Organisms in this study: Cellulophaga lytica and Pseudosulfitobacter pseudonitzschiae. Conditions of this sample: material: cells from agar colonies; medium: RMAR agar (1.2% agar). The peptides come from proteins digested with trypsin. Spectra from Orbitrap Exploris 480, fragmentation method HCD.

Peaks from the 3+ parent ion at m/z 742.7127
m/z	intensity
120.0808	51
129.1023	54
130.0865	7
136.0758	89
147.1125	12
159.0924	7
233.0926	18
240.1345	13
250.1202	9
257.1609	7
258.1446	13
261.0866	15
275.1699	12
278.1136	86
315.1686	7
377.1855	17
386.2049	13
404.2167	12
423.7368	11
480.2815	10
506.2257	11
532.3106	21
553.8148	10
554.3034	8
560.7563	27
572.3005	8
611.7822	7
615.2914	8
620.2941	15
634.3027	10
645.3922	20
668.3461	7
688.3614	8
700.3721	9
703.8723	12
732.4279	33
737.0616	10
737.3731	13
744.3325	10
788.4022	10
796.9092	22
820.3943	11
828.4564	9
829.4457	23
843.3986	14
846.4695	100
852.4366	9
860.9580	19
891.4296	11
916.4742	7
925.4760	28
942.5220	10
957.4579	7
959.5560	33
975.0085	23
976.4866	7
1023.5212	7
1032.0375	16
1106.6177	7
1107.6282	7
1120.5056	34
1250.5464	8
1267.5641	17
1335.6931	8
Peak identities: 120.08 (F immonium) | 129.10 (y(1)-H2O+) | 130.09 (y(1)-NH3+) | 136.08 (Y immonium) | 147.11 (y(1)+) | 159.09 (W immonium) | 250.12 (a(2)+) | 257.16 (y(2)-H2O+) | 258.14 (y(2)-NH3+) | 261.09 (b(2)-NH3+) | 275.17 (y(2)+) | 278.11 (b(2)+) | 315.17 (int INS) | 377.19 (b(3)+) | 386.20 (y(3)-H2O+) | 404.22 (y(3)+) | 423.74 (y(7)++) | 480.28 (y(8)++) | 506.23 (b(4)+) | 532.31 (y(4)+) | 553.81 (y(9)++) | 560.76 (b(9)++) | 634.30 (b(10)++) | 645.39 (y(5)+) | 668.35 (y(11)++) | 688.36 (y(17)+++) | 703.87 (y(12)++) | 732.43 (y(6)+) | 788.40 (y(13)-NH3++) | 796.91 (y(13)++) | 820.39 (b(6)+) | 828.46 (y(7)-H2O+) | 829.45 (y(7)-NH3+) | 846.47 (y(7)+) | 852.44 (y(14)-NH3++) | 860.96 (y(14)++) | 891.43 (b(7)+) | 916.47 (y(15)-H2O++) | 925.48 (y(15)++) | 942.52 (y(8)-NH3+) | 959.56 (y(8)+) | 975.01 (y(16)++) | 976.49 (b(16)++) | 1023.52 (y(17)-NH3++) | 1032.04 (y(17)++) | 1106.62 (y(9)+) | 1107.63 (y(9)+ 13C) | 1120.51 (b(9)+) | 1250.55 (b(10)-NH3+) | 1267.56 (b(10)+) | 1335.69 (y(11)+)
Candidates: {"YNVEKWANDFINSLKEQK": "near certain"}
Modified residues: none
Molecular formula: C101H152N26O31
Theoretical neutral mass: 2225.1117 Da
Error: +2.1 ppm
Explained intensity: 88%
Species: Cellulophaga lytica
Precursor neutral mass: 2225.116 Da